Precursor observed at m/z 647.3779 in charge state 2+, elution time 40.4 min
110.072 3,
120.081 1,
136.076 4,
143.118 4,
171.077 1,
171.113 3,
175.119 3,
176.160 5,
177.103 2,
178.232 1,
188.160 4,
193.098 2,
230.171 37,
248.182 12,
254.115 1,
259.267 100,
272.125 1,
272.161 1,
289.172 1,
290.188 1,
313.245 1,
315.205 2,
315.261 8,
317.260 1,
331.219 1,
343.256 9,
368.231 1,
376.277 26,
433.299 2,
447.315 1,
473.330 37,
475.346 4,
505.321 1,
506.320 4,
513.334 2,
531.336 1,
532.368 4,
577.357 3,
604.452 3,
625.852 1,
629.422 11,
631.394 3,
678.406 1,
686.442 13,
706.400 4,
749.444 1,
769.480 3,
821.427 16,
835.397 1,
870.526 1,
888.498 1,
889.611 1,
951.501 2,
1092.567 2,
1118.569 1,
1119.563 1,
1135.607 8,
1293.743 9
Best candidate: (tmt)-IYAEDPK(tmt)
Probability correct: 0.99
Runners-up: none found
Modifications: a TMT 6/10/11-plex tag on the N-terminus and a TMT 6/10/11-plex tag on K7 | Chemical formula: C54[13C]8H98N10[15N]2O17 | Calculated monoisotopic mass: 1292.7382 Da | Share of listed intensity explained: 42% | Source protein: Biotin carboxylase 2 (accC2, O34544) | Residues the ladder does not order: none
Peak identities: imm(Y) 136.076, cleaved tag 230.171, a1+ 315.261, b1+ 343.256, y1+ 376.277, y2+ 473.330, b2+ 506.320, b3+ 577.357, a4+ 678.406, b4+ 706.400, b5+ 821.427, y6+ 951.501, p+ 1293.743

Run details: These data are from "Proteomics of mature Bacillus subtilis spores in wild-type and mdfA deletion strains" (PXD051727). The sample was prepared from Bacillus subtilis PY79. Conditions of this sample: strain: PY79; material: mature spores; extract: high pH reversed-phase peptide fraction; fraction: 3. Proteins were subjected to digestion with trypsin. Data were collected on Orbitrap Fusion.